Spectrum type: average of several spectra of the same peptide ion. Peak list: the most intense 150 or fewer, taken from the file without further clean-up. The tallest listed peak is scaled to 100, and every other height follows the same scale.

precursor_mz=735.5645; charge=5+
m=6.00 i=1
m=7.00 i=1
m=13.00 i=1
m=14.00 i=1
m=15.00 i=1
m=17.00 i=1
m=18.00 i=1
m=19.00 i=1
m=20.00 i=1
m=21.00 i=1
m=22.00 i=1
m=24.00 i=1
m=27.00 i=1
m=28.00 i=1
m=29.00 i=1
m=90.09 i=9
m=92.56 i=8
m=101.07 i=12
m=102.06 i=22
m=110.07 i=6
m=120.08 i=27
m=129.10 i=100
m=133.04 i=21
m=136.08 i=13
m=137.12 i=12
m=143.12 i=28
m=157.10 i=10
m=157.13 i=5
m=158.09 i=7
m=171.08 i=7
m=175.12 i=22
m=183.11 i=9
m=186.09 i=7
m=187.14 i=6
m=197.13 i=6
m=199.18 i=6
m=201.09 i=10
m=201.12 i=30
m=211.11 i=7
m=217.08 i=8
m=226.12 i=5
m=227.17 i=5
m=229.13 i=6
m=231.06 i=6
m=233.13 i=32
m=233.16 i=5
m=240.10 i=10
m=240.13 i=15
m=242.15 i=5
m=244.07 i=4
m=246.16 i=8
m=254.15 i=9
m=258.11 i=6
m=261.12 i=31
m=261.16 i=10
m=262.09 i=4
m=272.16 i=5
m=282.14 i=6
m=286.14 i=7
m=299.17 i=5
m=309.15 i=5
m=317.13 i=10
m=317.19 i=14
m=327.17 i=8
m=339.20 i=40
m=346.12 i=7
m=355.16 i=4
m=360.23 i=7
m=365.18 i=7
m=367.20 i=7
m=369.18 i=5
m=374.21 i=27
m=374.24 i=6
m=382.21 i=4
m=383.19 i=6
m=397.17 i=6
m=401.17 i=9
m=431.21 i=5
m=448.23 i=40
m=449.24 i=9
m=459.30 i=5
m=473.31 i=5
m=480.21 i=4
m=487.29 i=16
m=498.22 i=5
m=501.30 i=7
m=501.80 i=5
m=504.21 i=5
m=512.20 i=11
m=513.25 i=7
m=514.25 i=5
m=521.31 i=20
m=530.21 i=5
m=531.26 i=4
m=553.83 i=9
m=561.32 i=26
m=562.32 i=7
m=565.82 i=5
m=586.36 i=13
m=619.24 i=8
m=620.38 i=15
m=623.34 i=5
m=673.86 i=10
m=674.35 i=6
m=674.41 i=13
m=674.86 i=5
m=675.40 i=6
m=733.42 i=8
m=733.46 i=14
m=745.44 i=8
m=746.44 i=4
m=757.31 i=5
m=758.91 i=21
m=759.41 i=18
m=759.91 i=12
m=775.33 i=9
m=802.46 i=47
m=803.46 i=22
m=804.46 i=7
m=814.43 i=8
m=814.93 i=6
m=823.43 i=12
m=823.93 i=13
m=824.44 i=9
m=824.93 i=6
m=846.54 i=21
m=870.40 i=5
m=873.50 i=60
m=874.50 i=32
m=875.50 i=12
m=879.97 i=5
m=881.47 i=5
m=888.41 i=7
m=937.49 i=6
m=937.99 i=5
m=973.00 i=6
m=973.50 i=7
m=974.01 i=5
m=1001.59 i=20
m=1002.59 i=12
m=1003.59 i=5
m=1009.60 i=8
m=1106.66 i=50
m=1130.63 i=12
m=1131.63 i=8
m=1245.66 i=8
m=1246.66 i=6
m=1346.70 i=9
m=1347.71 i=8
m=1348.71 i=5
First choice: GVC(cam)TLEDLAEQGIDDLADIEGLTDEKAGALIMAAR (0.99)
Modified residues: carbamidomethylation on C3; Formula: C154H257N41O58S2; Calculated monoisotopic mass: 3672.7863 Da; Intensity explained: 60%; Backbone bonds with an ion: 23 of 34; Protein: Transcription termination/antitermination protein NusA (nusA, P0AFF6); Location: 452-486; Order not fixed by the main ion series: G1-V2, T4-L5, E6-D7, A9-L16, G21-L22
Fragment ions:
immonium Q: 101.07
immonium E: 102.06
a2: 129.10
immonium C(cam): 133.04
b2: 157.10
y1-NH3: 158.09
y1: 175.12
int. QG: 186.09
int. LI-CO: 199.18
int. AE: 201.09
int. TD: 217.08
int. LI: 227.17
y2-NH3: 229.13
int. DD: 231.06
int. EQ-H2O: 240.10
int. GAL: 242.15
int. C(cam)T-H2O: 244.07
y2: 246.16
int. GLT-H2O: 254.15
int. EQ: 258.11
int. C(cam)T: 262.09
int. GLT: 272.16
int. GID: 286.14
int. QGI: 299.17
b3: 317.13
y3: 317.19
int. TDE: 346.12
int. GIDD: 401.17
y4-NH3: 431.21
y4: 448.23
y4 13C: 449.24
y10^2: 501.30
y10^2 13C: 501.80
int. C(cam)TLE: 504.21
b5-H2O: 513.25
b5-H2O 13C: 514.25
b5: 531.26
y5: 561.32
y5 13C: 562.32
y11^2: 565.82
y12^2: 623.34
y13^2: 673.86
y13^2 13C: 674.35
y6: 674.41
y13^2 13C2: 674.86
y6 13C: 675.40
y7: 745.44
y7 13C: 746.44
b7-H2O: 757.31
y15^2: 758.91
y15^2 13C: 759.41
y15^2 13C2: 759.91
b7: 775.33
y8: 802.46
y8 13C: 803.46
y8 13C2: 804.46
y16-H2O^2: 814.43
y16-H2O^2 13C: 814.93
y16^2: 823.43
y16^2 13C: 823.93
y16^2 13C2: 824.44
y16^2 13C3: 824.93
b8-H2O: 870.40
y9: 873.50
y9 13C: 874.50
y9 13C2: 875.50
y17^2: 879.97
b8: 888.41
y18^2: 937.49
y18^2 13C: 937.99
y19^2: 973.00
y19^2 13C: 973.50
y19^2 13C2: 974.01
y10: 1001.59
y10 13C: 1002.59
y10 13C2: 1003.59
y11: 1130.63
y11 13C: 1131.63
y12: 1245.66
y12 13C: 1246.66
y13: 1346.70
y13 13C: 1347.71
y13 13C2: 1348.71

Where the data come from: Derived from Escherichia coli. Which fragmentation method? HCD.